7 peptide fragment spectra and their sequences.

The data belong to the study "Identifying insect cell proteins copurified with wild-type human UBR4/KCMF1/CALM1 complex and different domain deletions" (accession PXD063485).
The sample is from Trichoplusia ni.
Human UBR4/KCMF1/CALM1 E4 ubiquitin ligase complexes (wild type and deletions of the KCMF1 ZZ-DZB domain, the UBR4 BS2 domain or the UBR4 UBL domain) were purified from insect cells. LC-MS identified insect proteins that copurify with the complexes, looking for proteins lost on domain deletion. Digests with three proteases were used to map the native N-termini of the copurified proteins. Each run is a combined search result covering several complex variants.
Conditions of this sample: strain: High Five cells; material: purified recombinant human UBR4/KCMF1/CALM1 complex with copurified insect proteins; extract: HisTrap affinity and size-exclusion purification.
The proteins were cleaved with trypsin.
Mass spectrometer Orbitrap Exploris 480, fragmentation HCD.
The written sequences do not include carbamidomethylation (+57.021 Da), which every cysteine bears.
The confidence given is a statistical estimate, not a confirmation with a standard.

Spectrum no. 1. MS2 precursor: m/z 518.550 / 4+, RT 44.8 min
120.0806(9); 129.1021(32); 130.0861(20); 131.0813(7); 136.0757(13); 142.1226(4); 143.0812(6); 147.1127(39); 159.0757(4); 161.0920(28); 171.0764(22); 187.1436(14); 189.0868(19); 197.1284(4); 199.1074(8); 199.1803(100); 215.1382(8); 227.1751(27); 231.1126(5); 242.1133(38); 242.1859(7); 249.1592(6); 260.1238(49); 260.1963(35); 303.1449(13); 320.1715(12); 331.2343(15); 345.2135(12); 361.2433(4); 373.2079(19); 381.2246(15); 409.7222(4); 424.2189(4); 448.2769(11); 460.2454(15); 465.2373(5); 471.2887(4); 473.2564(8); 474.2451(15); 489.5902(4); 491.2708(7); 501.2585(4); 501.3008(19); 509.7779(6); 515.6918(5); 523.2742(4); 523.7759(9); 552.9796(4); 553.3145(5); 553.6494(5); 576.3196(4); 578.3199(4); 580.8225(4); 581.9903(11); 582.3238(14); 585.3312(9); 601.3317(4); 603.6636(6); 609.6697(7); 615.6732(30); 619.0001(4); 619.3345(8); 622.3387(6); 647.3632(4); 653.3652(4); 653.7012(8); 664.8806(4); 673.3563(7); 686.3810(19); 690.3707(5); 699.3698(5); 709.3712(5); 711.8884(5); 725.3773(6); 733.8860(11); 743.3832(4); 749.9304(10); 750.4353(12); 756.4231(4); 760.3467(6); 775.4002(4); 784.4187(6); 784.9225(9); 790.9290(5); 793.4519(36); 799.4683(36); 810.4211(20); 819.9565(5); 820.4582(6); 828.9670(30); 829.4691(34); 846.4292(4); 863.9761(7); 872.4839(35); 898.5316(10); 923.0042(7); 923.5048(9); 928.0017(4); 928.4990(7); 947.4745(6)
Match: LLTSASGLRHHVITHSTLK 99%
Calculated monoisotopic mass: 2070.1698 Da
Protein's organism: Trichoplusia ni
Peak labels: y1-H2O at 129.1021; y1-NH3 at 130.0861; int. SA-CO at 131.0813; y1 at 147.1127; int. SA at 159.0757; int. TS-CO at 161.0920; int. TS-H2O at 171.0764; int. LT-CO at 187.1436; int. TS at 189.0868; int. LT-H2O at 197.1284; a2 at 199.1803; int. LT at 215.1382; b2 at 227.1751; int. TSA-H2O at 242.1133; y2-H2O at 242.1859; int. TSA at 260.1238; y2 at 260.1963; y3 at 361.2433; int. LTSA at 373.2079; y4 at 448.2769; y15³⁺ at 552.9796; y15³⁺+i at 553.3145; y15³⁺+2i at 553.6494; b11-H2O²⁺ at 578.3199; y16³⁺ at 581.9903; y16³⁺+i at 582.3238; y5 at 585.3312; y17³⁺ at 615.6732; y18³⁺ at 653.3652; y18³⁺+i at 653.7012; y11²⁺ at 664.8806; y6 at 686.3810; y13²⁺ at 749.9304; y13²⁺+i at 750.4353; y14²⁺ at 793.4519; y7 at 799.4683; y15-H2O²⁺ at 819.9565; y15-NH3²⁺ at 820.4582; y15²⁺ at 828.9670; y15²⁺+i at 829.4691; y16-NH3²⁺ at 863.9761; y16²⁺ at 872.4839; y8 at 898.5316; y17²⁺ at 923.0042; y17²⁺+i at 923.5048

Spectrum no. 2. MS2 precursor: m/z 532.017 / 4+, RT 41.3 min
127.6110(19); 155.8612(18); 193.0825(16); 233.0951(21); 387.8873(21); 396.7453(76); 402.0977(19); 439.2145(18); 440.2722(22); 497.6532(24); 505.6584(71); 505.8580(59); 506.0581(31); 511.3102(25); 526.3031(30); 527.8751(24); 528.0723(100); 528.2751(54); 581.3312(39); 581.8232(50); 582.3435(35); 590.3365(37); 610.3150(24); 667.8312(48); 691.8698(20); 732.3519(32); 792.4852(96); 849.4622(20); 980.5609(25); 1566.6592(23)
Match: VNEGESQAMQASTPLAAHRK 90%
Calculated monoisotopic mass: 2124.0382 Da
Protein's organism: Trichoplusia ni
Peak labels: y7²⁺ at 396.7453; y3 at 440.2722; y4 at 511.3102; y10²⁺ at 526.3031; y11-H2O²⁺ at 581.3312; y11-NH3²⁺ at 581.8232; y5 at 582.3435; y11²⁺ at 590.3365; y7 at 792.4852; y9 at 980.5609

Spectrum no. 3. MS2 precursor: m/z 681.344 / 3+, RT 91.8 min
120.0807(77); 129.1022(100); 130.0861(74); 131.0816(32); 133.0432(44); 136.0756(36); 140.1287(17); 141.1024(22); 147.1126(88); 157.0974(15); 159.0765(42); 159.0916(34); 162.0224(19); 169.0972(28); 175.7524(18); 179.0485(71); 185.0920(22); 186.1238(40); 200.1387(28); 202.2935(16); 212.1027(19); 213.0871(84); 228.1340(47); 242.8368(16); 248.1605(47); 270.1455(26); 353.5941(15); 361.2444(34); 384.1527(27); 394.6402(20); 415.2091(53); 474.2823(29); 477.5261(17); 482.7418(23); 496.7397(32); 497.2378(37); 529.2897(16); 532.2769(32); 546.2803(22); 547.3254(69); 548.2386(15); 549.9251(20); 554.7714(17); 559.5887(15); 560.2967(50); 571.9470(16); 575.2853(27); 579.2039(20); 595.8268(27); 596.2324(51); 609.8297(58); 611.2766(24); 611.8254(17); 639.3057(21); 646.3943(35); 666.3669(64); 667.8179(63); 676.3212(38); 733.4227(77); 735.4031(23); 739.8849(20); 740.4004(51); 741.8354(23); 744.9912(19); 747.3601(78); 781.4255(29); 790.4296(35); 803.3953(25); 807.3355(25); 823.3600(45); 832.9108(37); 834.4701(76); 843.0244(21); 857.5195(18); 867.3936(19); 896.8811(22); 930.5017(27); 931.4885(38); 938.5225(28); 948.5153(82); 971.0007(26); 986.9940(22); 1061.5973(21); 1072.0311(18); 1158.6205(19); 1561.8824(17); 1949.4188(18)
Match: ASPDPNGDLNLNTSVWLTK 99%
Calculated monoisotopic mass: 2041.0116 Da
Protein's organism: Trichoplusia ni
Peak labels: y1-H2O at 129.1022; y1-NH3 at 130.0861; a2 at 131.0816; y1 at 147.1126; b2 at 159.0765; imm(W) at 159.0916; a3 at 228.1340; y2 at 248.1605; y3 at 361.2444; int. DPNG at 384.1527; int. PNGDL at 497.2378; y4 at 547.3254; int. PDPNGD at 596.2324; int. PNGDLN at 611.2766; y5 at 646.3943; y6 at 733.4227; y7 at 834.4701; b9 at 867.3936; y8-H2O at 930.5017; y8-NH3 at 931.4885; y8 at 948.5153; y9 at 1061.5973; y10-NH3 at 1158.6205

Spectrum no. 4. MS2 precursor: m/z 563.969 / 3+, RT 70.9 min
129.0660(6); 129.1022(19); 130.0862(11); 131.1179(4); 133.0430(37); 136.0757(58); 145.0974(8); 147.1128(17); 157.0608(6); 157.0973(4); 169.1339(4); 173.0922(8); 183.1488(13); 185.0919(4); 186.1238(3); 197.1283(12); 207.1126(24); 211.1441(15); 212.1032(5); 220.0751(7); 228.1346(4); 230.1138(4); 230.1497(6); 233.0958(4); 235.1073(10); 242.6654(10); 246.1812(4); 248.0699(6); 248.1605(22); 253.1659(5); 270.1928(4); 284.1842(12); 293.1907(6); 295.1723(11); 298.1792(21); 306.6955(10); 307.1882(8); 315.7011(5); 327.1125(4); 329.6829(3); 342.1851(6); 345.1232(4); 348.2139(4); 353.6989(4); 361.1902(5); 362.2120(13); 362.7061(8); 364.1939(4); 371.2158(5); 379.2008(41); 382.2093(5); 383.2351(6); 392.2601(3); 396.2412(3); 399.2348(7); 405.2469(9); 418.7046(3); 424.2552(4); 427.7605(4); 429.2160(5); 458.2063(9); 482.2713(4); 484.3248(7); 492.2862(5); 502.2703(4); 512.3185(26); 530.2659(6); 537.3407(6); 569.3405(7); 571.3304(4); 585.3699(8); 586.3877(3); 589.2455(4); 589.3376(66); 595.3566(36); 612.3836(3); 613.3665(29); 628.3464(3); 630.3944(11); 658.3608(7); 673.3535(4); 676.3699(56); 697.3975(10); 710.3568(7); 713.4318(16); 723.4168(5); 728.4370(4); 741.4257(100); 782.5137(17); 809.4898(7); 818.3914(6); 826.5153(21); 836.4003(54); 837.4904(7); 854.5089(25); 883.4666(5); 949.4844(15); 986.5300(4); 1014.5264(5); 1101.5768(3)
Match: LRELTQLCSPIMTK 90%
Calculated monoisotopic mass: 1688.8953 Da
Peak labels: y1-H2O at 129.1022; y1-NH3 at 130.0862; imm(C(cam)) at 133.0430; y1 at 147.1128; int. SP-CO at 157.0973; int. PI-CO at 183.1488; int. SP at 185.0919; int. PI at 211.1441; int. TQ-H2O at 212.1032; int. CS-CO at 220.0751; int. TQ at 230.1138; y2-H2O at 230.1497; int. MT at 233.0958; int. CS at 248.0699; y2 at 248.1605; b2-NH3 at 253.1659; b2 at 270.1928; y5²⁺ at 295.1723; b5-H2O²⁺ at 298.1792; b5²⁺ at 307.1882; int. CSP-H2O at 327.1125; y6-H2O²⁺ at 329.6829; int. PIM at 342.1851; int. CSP at 345.1232; y3-H2O at 361.1902; b6-H2O²⁺ at 362.2120; b6-NH3²⁺ at 362.7061; b6²⁺ at 371.2158; y3 at 379.2008; b3-NH3 at 382.2093; b3 at 399.2348; y7²⁺ at 418.7046; b7²⁺ at 427.7605; int. SPIM at 429.2160; int. LCSP at 458.2063; a4 at 484.3248; y4 at 492.2862; b4 at 512.3185; y9-H2O²⁺ at 530.2659; y5-H2O at 571.3304; a5 at 585.3699; y5 at 589.3376; b5-H2O at 595.3566; b5 at 613.3665; y6-H2O at 658.3608; y6 at 676.3699; a6 at 713.4318; b6-H2O at 723.4168; b6 at 741.4257; y7-H2O at 818.3914; a7 at 826.5153; y7 at 836.4003; b7-NH3 at 837.4904; b7 at 854.5089; y8 at 949.4844; b9 at 1101.5768

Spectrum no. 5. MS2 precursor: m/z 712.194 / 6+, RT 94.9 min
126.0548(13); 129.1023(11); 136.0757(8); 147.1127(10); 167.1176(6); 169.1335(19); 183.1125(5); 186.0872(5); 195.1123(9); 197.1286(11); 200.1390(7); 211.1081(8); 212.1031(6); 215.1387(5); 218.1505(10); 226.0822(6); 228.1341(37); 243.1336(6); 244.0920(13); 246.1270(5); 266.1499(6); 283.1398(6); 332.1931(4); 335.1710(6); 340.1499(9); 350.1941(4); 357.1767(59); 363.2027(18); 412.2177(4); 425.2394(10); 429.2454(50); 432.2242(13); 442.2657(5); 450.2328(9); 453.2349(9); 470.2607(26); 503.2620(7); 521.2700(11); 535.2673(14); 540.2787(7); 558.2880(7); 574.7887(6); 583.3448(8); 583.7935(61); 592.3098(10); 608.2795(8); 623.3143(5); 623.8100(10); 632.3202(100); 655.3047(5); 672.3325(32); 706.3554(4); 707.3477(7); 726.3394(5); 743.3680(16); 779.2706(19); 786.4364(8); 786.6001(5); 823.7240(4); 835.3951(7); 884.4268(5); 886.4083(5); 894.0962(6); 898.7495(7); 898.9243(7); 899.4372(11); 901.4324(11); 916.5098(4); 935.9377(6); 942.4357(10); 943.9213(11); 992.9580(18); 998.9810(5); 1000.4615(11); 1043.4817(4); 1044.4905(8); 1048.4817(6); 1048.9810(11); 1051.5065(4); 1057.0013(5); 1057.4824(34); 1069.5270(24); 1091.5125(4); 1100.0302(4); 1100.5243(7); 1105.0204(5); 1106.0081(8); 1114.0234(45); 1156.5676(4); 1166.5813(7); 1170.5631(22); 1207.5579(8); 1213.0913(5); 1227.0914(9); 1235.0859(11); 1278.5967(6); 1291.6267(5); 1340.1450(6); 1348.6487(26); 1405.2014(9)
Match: LNELLETSNFQNRDLSDVHQDLNIPVPPPASAANEPNAK 99%
Calculated monoisotopic mass: 4267.1145 Da
Protein's organism: Trichoplusia ni
Peak labels: y1-H2O at 129.1023; y1 at 147.1127; int. PP-CO at 167.1176; int. PV-CO at 169.1335; int. AN at 186.0872; int. PP at 195.1123; int. PV at 197.1286; a2 at 200.1390; b2-NH3 at 211.1081; int. PN at 212.1031; int. EL-CO at 215.1387; y2 at 218.1505; int. NE-H2O at 226.0822; b2 at 228.1341; int. EL at 243.1336; int. NE at 244.0920; int. PPA at 266.1499; int. PNA at 283.1398; y3 at 332.1931; b3-NH3 at 340.1499; b3 at 357.1767; int. PPPA at 363.2027; y4-NH3 at 412.2177; y4 at 429.2454; a4 at 442.2657; int. PPPAS at 450.2328; b4-NH3 at 453.2349; b4 at 470.2607; int. PPPASA at 521.2700; y11²⁺ at 535.2673; y5-H2O at 540.2787; y5 at 558.2880; y12-H2O²⁺ at 574.7887; b5 at 583.3448; y12²⁺ at 583.7935; y13-H2O²⁺ at 623.3143; y13-NH3²⁺ at 623.8100; y13²⁺ at 632.3202; y6-NH3 at 655.3047; y6 at 672.3325; y7-NH3 at 726.3394; y7 at 743.3680; b21³⁺ at 823.7240; b23³⁺ at 899.4372; y9 at 901.4324; y11-H2O at 1051.5065; y11 at 1069.5270; b19-NH3²⁺ at 1105.0204; y12 at 1166.5813; b21²⁺ at 1235.0859; b22²⁺ at 1291.6267; b23-NH3²⁺ at 1340.1450; b23²⁺ at 1348.6487; b24²⁺ at 1405.2014

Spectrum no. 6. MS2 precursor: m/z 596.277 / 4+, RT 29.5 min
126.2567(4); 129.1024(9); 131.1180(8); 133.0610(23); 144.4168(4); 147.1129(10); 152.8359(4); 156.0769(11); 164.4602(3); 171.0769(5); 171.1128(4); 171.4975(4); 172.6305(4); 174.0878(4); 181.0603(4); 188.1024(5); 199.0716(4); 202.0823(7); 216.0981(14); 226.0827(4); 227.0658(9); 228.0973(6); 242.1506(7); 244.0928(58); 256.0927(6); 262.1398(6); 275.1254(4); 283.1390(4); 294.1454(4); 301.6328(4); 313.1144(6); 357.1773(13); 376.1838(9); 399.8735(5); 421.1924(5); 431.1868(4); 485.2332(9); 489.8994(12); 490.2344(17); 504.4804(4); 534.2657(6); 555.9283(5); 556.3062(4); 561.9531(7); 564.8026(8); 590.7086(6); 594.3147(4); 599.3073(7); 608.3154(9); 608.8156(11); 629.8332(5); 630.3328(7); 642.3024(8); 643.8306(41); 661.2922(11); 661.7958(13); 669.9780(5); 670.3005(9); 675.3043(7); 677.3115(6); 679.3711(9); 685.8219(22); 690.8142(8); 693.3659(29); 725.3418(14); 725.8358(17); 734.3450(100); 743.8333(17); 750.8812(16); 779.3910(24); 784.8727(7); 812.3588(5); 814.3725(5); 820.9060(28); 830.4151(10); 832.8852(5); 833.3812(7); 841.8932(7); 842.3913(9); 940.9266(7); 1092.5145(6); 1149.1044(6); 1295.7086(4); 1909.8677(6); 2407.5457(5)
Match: DQLQSQNTPSSEVRPSHDNDK 99%
Calculated monoisotopic mass: 2381.0844 Da
Protein's organism: Trichoplusia ni
Peak labels: y1-H2O at 129.1024; y1 at 147.1129; a2 at 216.0981; b2-H2O at 226.0827; b2-NH3 at 227.0658; int. QL at 242.1506; b2 at 244.0928; y2 at 262.1398; b3 at 357.1773; y3 at 376.1838; int. SQNT at 431.1868; b4 at 485.2332; y13³⁺ at 489.8994; y13³⁺+i at 490.2344; y9²⁺ at 534.2657; y11²⁺ at 642.3024; y12-NH3²⁺ at 677.3115; y12²⁺ at 685.8219; y13-H2O²⁺ at 725.3418; y13-NH3²⁺ at 725.8358; y13²⁺ at 734.3450; y14²⁺ at 784.8727; y7 at 812.3588; b7 at 814.3725; y15-H2O²⁺ at 832.8852; y15-NH3²⁺ at 833.3812; y15²⁺ at 841.8932; y15²⁺+i at 842.3913; y17-NH3²⁺ at 940.9266

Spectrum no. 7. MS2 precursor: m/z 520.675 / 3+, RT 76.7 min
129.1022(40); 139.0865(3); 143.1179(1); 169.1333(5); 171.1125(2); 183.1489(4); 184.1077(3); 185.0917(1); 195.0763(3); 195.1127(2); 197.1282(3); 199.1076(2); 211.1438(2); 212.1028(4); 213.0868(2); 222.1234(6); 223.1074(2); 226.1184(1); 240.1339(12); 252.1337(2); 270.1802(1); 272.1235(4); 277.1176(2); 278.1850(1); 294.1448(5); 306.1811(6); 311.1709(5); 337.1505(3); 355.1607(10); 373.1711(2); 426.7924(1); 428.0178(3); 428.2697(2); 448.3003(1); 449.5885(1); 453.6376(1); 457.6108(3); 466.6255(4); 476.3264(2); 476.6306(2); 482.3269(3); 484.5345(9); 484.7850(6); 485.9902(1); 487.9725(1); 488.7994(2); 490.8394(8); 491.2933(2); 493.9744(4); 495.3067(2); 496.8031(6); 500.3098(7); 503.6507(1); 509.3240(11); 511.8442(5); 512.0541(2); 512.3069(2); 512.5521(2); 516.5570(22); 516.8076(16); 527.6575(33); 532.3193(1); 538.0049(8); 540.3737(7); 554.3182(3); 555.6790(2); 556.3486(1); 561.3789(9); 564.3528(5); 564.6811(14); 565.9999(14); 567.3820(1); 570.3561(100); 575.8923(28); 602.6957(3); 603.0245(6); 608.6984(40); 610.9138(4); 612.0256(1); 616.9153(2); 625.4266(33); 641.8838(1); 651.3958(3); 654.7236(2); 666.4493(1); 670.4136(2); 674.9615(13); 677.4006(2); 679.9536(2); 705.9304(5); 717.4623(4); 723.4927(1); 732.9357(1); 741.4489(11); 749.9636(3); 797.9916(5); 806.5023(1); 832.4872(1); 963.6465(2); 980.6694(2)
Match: NPVVAVPVVLRRLK 99%
Calculated monoisotopic mass: 1559.0035 Da
Peak labels: y1-H2O at 129.1022; a2 at 184.1077; b2-NH3 at 195.0763; b2 at 212.1028; b3-NH3 at 294.1448; b3 at 311.1709; y8-NH3²⁺ at 482.3269; y8²⁺ at 490.8394; y9²⁺ at 540.3737; b11-NH3²⁺ at 564.3528; y10-NH3²⁺ at 567.3820; y10²⁺ at 575.8923; y11-NH3²⁺ at 616.9153; y11²⁺ at 625.4266; y12-NH3²⁺ at 666.4493; y12²⁺ at 674.9615; b7 at 677.4006; y13²⁺ at 723.4927; y8-NH3 at 963.6465; y8 at 980.6694